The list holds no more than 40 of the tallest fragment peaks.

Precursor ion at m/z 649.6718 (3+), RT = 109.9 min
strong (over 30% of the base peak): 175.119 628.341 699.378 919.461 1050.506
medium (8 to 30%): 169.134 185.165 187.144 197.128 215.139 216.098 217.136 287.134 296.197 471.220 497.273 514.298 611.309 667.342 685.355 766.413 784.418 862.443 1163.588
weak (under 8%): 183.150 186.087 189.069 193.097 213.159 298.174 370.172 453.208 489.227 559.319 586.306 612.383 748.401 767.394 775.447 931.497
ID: TNATTPVVLMGYANPIER (0.99)
Theoretical neutral mass: 1945.9931 Da; Precursor mass error: +0.2 ppm; Bonds covered: 12 of 17; Protein's organism: Cupriavidus metallidurans; Residues whose order the peaks leave open: T1-N2, P6-V7, P15-E17
Ions assigned:
int PV-CO	169.134
y1+	175.119
int VL-CO	185.165
int NA	186.087
int MG	189.069
int PV	197.128
int VL	213.159
b2+	216.098
b3+	287.134
int PVV	296.197
int TPV	298.174
b4-H2O+	370.172
b5-H2O+	471.220
b5+	489.227
y4-NH3+	497.273
y4+	514.298
y5-NH3+	611.309
y5+	628.341
b7-H2O+	667.342
b7+	685.355
y6+	699.378
b8-H2O+	766.413
b8-NH3+	767.394
b8+	784.418
y7+	862.443
y8+	919.461
y9+	1050.506
y10+	1163.588

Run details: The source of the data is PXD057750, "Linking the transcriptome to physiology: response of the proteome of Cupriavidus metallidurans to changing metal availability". The sample comes from Cupriavidus metallidurans CH34. Recorded for this sample: medium: Tris-buffered mineral salt medium with sodium gluconate. Proteolysis was carried out with trypsin. Fragmentation was carried out by HCD, with Orbitrap Exploris 480 as the instrument.